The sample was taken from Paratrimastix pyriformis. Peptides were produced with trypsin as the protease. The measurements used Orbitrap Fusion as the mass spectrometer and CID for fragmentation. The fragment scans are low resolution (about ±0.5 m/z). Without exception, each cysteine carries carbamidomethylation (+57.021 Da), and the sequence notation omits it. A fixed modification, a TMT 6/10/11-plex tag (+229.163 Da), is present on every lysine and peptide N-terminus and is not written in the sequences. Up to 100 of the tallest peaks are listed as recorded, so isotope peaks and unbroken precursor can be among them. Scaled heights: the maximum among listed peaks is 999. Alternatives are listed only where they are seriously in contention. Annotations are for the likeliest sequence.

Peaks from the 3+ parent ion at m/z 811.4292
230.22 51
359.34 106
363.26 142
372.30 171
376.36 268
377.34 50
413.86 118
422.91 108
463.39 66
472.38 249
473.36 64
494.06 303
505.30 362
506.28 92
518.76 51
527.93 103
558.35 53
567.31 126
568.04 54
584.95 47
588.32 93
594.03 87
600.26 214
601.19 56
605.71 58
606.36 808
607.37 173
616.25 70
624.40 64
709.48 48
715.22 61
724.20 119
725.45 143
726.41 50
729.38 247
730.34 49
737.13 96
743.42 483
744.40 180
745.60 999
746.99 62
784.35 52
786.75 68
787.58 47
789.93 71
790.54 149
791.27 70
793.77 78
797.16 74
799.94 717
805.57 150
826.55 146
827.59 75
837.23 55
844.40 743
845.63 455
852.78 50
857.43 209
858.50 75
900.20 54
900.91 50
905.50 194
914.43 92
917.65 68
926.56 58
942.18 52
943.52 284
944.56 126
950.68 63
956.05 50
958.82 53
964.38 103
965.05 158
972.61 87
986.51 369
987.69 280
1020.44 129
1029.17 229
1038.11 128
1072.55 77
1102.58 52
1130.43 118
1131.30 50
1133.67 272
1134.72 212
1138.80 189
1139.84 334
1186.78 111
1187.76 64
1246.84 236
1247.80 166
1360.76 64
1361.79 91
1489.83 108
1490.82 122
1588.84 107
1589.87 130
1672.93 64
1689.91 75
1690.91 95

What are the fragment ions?
376.36 [y1]; 505.30 [y2]; 606.36 [y3]; 743.42 [y4]; 372.30 [y4++]; 844.40 [y5]; 422.91 [y5++]; 943.52 [y6]; 1072.55 [y7]; 594.03 [y8++]; 724.20 [y10++]; 600.26 [b3]; 729.38 [b4]; 857.43 [b5]; 986.51 [b6]; 1133.67 [b7]; 567.31 [b7++]; 1360.76 [b9]; 1489.83 [b10]; 745.60 [b10++]; 1588.84 [b11]; 1689.91 [b12]; 914.43 [b13++]; 964.38 [b14++]; 1029.17 [b15++]; 588.32 [y3-H2O]; 725.45 [y4-H2O]; 826.55 [y5-H2O]; 926.56 [y6-NH3]; 584.95 [y8-H2O++]; 472.38 [b2 or y6++]; 805.57 [prec-H2O+++]; 377.34 [y1 isotope]; 506.28 [y2 isotope]; 601.19 [b3 isotope]; 607.37 [y3 isotope]; 730.34 [b4 isotope]; 744.40 [y4 isotope]; 827.59 [y5-H2O isotope]; 858.50 [b5 isotope]; 944.56 [y6 isotope]; 987.69 [b6 isotope]; 1134.72 [b7 isotope]; 1490.82 [b10 isotope]; 1589.87 [b11 isotope]; 1690.91 [b12 isotope]

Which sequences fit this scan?
EIQEQEFLNEVTHTEK
Est. probability: 0.99

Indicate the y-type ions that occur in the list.
y1, y2, y3, y4, y5, y6, y7, y8 and y10.

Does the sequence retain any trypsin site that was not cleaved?
There are none.